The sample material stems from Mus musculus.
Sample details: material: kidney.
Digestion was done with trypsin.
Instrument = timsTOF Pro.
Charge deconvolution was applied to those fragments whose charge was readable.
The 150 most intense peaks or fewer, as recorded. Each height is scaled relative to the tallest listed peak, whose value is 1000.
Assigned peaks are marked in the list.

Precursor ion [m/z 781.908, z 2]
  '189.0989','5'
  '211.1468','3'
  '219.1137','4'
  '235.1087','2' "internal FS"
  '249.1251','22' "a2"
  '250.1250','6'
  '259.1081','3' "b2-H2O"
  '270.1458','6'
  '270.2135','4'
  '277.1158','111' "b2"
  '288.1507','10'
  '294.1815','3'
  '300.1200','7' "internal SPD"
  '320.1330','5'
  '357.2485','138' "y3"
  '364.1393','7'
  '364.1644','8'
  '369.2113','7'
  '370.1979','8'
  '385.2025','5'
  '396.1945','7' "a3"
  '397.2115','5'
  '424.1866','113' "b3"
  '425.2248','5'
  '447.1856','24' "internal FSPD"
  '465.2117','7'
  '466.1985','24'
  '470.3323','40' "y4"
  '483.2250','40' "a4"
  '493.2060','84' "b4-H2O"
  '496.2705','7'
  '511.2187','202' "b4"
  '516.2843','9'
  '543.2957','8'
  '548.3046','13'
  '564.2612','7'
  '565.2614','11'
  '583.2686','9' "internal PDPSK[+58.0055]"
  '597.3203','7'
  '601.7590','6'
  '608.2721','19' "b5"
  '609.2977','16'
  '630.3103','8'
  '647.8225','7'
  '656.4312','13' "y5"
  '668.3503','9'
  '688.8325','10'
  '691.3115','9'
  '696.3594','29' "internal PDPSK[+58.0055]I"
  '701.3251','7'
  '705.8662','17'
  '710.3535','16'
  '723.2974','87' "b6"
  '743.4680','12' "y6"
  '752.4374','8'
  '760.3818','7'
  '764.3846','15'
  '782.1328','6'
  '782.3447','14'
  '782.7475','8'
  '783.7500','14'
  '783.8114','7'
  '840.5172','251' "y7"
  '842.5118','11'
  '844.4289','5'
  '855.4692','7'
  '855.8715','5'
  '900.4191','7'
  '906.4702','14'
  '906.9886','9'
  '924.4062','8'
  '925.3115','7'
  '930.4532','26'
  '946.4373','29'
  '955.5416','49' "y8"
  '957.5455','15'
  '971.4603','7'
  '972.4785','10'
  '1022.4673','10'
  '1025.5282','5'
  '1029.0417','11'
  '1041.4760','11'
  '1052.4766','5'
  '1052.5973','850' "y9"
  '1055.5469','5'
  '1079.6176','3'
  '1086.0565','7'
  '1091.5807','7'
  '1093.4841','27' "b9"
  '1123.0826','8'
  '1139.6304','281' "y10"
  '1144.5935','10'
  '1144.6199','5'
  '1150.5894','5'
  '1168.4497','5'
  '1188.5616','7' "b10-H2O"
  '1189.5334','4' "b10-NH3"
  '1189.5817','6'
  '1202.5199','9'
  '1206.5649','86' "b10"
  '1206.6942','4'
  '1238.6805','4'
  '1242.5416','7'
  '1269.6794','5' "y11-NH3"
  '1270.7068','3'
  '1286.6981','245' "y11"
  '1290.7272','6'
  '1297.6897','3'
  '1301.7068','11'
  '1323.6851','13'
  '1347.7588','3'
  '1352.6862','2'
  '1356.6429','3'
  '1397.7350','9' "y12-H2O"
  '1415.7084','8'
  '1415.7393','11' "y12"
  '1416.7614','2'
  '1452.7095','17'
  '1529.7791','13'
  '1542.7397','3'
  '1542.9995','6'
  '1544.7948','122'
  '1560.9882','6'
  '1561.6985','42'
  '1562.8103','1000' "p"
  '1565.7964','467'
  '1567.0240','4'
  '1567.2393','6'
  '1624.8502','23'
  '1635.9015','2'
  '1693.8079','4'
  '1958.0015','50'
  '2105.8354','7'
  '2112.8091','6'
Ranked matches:
#1 FEFSPDPSK[+58.0055]IPIK (prob. 75%)
#2 another sequence or form (prob. 25%)